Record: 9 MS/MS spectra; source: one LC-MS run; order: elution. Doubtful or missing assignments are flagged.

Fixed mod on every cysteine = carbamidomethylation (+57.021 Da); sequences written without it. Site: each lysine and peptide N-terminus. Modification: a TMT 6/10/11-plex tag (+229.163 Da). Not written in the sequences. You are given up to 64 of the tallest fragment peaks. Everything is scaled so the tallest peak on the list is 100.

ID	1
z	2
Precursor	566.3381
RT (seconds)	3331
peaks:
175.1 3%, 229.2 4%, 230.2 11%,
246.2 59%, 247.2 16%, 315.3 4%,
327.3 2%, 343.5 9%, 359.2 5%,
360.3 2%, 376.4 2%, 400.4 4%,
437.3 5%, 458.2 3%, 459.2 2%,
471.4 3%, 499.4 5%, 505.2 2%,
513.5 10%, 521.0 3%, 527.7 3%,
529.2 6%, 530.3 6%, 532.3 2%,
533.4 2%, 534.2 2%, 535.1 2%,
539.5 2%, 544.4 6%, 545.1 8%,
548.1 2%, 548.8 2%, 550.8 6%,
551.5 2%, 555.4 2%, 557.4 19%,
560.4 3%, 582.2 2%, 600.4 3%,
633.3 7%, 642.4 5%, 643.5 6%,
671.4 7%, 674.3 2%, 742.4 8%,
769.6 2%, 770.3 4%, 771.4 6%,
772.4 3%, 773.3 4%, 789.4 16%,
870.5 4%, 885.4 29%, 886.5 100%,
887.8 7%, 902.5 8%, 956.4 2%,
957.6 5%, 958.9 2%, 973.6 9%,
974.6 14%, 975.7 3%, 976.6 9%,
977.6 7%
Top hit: LGVTAAQSR
Confidence in the match: probable
Fragment annotation: y1 (175.1), a1 (315.3), b2 (400.4), a3 (471.4), b3 (499.4), parent-H2O++ (557.4), b4 (600.4), y6 (633.3), a5 (643.5), b5 (671.4), b6 (742.4), y8-H2O (771.4), y8 (789.4), b7 (870.5), b8 (957.6)

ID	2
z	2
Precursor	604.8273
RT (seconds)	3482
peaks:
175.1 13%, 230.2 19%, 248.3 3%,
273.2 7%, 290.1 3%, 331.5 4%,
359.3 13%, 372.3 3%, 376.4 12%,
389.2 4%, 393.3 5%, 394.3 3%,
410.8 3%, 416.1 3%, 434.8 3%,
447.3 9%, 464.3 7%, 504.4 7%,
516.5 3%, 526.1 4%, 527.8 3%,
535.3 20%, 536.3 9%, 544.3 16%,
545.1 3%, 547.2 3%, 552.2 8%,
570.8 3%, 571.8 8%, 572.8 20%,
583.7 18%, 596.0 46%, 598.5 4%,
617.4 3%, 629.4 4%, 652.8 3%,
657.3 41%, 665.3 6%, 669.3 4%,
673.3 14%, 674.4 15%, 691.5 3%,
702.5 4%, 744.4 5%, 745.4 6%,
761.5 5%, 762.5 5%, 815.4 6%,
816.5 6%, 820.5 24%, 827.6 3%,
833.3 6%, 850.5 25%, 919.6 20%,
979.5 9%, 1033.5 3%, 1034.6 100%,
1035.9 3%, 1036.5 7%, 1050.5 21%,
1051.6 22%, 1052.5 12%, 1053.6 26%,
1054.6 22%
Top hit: YAALGDVDR
Confidence in the match: uncertain
Runners-up: YAALGDDVR, outside chance
The order of two neighbouring residues is in doubt.
Fragment annotation under the best match: y1 (175.1), y2-NH3 (273.2), y2 (290.1), y3-NH3 (372.3), y3 (389.2), b1 (393.3), b2-NH3 (447.3), b2 (464.3), y4 (504.4), b3 (535.3), b3 isotope (536.3), y5-NH3 (544.3), y5-NH3 isotope (545.1), parent-H2O++ (596.0), y6-NH3 (657.3), y6 (674.4), y7 (745.4), y8 (816.5), b6 (820.5), b7 (919.6), b8 (1034.6)

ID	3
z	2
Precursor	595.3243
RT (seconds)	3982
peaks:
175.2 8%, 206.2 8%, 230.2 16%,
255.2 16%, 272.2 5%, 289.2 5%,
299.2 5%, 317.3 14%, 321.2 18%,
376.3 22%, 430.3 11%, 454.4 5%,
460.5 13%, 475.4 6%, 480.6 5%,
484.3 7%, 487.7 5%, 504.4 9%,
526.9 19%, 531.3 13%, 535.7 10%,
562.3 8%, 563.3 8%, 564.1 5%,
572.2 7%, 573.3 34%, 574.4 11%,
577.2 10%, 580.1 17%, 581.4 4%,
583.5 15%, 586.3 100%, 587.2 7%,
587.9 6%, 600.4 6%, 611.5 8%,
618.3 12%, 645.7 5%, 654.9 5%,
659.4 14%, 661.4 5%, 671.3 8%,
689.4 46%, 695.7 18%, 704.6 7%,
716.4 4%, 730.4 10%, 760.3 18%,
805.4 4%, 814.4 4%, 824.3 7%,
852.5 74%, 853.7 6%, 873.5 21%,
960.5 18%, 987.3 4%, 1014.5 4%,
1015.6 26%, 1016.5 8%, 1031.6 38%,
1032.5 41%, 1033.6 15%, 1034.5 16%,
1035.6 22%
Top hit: SLTSAYYR
Confidence in the match: secure
Fragment annotation: y1 (175.2), a1 (289.2), b1 (317.3), y2-NH3 or y5-H2O++ (321.2), b2 (430.3), y3-NH3 (484.3), b3 (531.3), y4 (572.2), parent-H2O++ (586.3), b4-H2O (600.4), b4 (618.3), y5 (659.4), a5 (661.4), b5-H2O (671.3), b5 (689.4), y6 (760.3), b6 (852.5), y7 (873.5), b7 (1015.6), b7 isotope (1016.5)

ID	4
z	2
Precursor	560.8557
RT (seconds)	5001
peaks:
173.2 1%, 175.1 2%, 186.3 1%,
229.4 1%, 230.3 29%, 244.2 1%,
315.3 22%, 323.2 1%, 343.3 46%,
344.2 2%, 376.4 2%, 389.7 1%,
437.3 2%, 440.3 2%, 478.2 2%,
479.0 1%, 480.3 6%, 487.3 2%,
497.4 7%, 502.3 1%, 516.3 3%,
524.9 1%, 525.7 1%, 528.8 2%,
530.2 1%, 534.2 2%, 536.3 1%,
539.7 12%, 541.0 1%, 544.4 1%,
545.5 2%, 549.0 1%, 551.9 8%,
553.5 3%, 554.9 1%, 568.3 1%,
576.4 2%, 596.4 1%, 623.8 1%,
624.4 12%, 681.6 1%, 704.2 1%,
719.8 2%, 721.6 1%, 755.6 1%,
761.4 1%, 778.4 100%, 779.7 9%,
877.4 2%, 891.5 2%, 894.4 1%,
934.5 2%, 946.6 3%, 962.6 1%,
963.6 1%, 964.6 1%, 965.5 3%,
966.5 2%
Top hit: IPLAPPQR
Confidence in the match: probable
Fragment annotation: a1 (315.3), b1 (343.3), y4-NH3 (480.3), y4 (497.4), parent-H2O++ (551.9), b3 (553.5), b4 (624.4), y7 (778.4), b7 (946.6)

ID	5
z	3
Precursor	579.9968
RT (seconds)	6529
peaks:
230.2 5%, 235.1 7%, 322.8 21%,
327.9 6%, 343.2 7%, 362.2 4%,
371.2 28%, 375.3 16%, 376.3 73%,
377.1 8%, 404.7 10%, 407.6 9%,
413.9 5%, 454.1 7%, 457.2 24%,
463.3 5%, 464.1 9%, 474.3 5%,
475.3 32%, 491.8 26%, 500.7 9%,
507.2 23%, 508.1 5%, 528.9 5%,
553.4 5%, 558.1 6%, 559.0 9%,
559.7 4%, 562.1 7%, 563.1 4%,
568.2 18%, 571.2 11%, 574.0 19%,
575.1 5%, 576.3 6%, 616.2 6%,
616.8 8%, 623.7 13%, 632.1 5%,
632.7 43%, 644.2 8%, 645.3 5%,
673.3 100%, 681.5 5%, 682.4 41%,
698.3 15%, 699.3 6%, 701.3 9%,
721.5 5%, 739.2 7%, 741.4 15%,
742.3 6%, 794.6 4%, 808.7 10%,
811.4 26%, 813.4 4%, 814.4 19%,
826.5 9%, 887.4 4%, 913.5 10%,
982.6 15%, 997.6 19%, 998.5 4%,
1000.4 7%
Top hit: IPLEEWPHMK
Confidence in the match: probable
Fragment annotation: y3++ (322.8), b1 (343.2), y4++ (371.2), y1 (376.3), y5++ (464.1), y2 (507.2), y2 isotope (508.1), y6++ (528.9), b3 (553.4), parent-H2O+++ (574.0), y3 (644.2), b9-H2O++ or b9-NH3++ (673.3), b4 (682.4), y9++ (698.3), y4 (741.4), y4 isotope (742.3), b5 (811.4), b6 (997.6), b6 isotope (998.5)

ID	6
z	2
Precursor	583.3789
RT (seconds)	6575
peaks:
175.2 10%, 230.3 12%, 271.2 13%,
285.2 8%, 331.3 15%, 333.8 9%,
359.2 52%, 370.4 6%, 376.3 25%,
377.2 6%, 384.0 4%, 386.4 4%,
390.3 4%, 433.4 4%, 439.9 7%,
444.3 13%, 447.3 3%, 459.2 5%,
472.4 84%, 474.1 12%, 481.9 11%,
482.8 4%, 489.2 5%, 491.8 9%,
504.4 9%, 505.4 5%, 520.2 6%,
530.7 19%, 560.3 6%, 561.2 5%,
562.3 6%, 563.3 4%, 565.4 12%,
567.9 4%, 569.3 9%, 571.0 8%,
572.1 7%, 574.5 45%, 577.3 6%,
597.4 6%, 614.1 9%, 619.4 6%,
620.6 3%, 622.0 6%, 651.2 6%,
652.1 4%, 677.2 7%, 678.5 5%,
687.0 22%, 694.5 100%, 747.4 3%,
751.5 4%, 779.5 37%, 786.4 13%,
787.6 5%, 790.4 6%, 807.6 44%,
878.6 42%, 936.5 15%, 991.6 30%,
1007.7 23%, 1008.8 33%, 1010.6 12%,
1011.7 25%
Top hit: ELPPLVLR
Confidence in the match: probable
Fragment annotation: y1 (175.2), y2-NH3 (271.2), a1 (331.3), b1 (359.2), a2 (444.3), b2 (472.4), b3 (569.3), parent-H2O++ (574.5), y5 (597.4), y6 (694.5), a5 (751.5), b5 (779.5), y7 (807.6), b6 (878.6), b7 (991.6)

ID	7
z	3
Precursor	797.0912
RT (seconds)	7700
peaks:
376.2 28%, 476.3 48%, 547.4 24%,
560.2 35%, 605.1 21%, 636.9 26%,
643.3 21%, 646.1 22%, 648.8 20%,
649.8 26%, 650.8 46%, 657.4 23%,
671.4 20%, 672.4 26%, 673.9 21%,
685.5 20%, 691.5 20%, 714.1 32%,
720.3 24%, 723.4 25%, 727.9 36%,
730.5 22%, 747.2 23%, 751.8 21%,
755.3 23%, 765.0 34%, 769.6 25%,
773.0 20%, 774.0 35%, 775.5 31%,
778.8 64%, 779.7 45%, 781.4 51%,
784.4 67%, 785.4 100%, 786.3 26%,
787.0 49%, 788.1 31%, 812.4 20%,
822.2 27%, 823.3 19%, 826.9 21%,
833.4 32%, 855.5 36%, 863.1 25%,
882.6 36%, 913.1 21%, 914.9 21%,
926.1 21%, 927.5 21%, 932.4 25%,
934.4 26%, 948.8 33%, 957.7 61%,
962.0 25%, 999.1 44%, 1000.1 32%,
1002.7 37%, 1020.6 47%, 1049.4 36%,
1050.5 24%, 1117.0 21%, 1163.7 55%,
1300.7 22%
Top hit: no reliable match

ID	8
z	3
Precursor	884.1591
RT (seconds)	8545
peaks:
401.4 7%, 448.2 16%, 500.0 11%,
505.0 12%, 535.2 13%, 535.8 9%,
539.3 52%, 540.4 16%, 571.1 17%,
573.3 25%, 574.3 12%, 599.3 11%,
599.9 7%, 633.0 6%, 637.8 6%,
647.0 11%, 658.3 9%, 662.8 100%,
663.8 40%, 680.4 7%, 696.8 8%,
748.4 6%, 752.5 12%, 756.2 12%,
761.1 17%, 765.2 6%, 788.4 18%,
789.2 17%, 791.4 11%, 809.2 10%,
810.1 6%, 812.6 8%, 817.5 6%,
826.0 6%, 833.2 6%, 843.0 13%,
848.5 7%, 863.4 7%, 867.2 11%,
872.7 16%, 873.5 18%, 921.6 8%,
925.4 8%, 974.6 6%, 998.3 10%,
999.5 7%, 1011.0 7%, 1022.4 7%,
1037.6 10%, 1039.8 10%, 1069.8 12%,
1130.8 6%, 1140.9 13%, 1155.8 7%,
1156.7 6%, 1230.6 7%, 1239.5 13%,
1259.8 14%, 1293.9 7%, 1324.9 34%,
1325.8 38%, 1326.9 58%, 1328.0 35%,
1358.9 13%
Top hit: LPVPPPPAAAGEPGCQPLVGDLIR
Confidence in the match: probable
Fragment annotation: y3 (401.4), b3 (539.3), b3 isotope (540.4), b10++ (571.1), y5 (573.3), y5 isotope (574.3), y12++ (662.8), y14++ (756.2), y15++ (791.4), b19++ (1039.8), b9 (1069.8), b10 (1140.9), y12 (1324.9), b12 (1326.9), b12 isotope (1328.0)

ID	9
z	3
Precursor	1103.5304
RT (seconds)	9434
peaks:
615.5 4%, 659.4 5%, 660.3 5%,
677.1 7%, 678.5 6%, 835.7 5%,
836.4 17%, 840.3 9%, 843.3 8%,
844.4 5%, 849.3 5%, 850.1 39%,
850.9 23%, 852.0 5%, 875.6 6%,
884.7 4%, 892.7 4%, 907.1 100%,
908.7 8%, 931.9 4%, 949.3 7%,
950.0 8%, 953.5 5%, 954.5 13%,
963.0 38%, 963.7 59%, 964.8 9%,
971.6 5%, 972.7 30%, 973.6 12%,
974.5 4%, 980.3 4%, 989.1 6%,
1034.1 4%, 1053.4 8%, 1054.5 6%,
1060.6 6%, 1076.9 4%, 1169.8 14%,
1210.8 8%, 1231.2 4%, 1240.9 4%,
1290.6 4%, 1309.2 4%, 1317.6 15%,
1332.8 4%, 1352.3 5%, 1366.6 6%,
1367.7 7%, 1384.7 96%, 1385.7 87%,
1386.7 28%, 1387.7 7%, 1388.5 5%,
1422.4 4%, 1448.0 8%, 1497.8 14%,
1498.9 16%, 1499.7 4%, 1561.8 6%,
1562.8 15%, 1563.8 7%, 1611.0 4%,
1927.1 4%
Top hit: LMGQALEPFDDDHLIPSFGFGDQTTGDR
Confidence in the match: probable
Fragment annotation: b13++ (850.1), b15++ (963.0), b7 (972.7), b7 isotope (973.6), y13-H2O (1366.6), y13-NH3 (1367.7), y13 (1384.7), y13 isotope (1385.7), b24-H2O++ (1422.4), y14 (1497.8), y14 isotope (1498.9), b12 (1561.8), y15 (1611.0)

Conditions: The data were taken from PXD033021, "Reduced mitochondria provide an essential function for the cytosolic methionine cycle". Species of origin: Paratrimastix pyriformis. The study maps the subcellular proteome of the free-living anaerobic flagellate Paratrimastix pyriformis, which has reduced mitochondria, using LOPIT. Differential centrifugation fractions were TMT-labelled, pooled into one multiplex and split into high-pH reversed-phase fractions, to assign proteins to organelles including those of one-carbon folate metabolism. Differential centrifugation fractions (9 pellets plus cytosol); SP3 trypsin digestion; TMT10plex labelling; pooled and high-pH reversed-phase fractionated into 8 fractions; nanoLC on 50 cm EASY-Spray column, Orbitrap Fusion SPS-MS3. Experimental condition: material: cells; tmt channels: differential centrifugation subcellular fractions (LOPIT). The protein sample was treated with trypsin for digestion. How were the spectra acquired? On Orbitrap Fusion, using CID. Fragment masses are of low resolution, good to about 0.5 m/z.